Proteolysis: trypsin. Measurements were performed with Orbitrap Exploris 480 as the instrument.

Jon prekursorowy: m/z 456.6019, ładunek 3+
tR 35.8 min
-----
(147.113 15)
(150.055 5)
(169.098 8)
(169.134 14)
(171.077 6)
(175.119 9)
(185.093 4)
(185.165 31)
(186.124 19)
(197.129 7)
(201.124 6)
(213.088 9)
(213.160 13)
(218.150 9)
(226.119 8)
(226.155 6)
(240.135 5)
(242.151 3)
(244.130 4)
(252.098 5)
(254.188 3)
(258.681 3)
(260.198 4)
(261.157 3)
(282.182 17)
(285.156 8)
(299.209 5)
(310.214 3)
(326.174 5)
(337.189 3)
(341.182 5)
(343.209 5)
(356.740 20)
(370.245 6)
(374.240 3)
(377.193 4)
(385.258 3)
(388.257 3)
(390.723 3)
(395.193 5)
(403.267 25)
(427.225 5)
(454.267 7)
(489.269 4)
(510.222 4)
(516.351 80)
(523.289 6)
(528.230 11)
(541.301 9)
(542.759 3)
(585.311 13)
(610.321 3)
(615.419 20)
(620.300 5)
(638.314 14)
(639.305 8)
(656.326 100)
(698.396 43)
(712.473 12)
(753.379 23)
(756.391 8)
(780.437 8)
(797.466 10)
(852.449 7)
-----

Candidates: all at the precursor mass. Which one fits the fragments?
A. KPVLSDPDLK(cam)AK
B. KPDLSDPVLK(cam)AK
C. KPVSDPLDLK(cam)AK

KPDLSDPVLK(cam)AK (B). Ion matches (b and y): 7 for A, 16 for B and 7 for C.

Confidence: 90%
Annotated peaks: 147.11 (y1), 169.13 (int PV-CO), 185.09 (int PD-CO), 185.17 (int VL-CO), 197.13 (int PV), 201.12 (y2-NH3), 213.09 (int PD), 213.16 (int VL), 218.15 (y2), 226.16 (b2), 258.68 (y4(2+)), 299.21 (int LK(cam)), 310.21 (int PVL), 326.17 (int PDL), 341.18 (b3), 343.21 (y9(3+)), 356.74 (y6(2+)), 370.25 (int LK(cam)A), 377.19 (b7(2+)), 385.26 (y3-H2O), 403.27 (y3), 454.27 (b4), 516.35 (y4), 523.29 (b5-H2O), 528.23 (int PDLSD), 541.30 (b5), 615.42 (y5), 638.31 (b6-H2O), 639.31 (b6-NH3), 656.33 (b6), 712.47 (y6), 753.38 (b7), 852.45 (b8)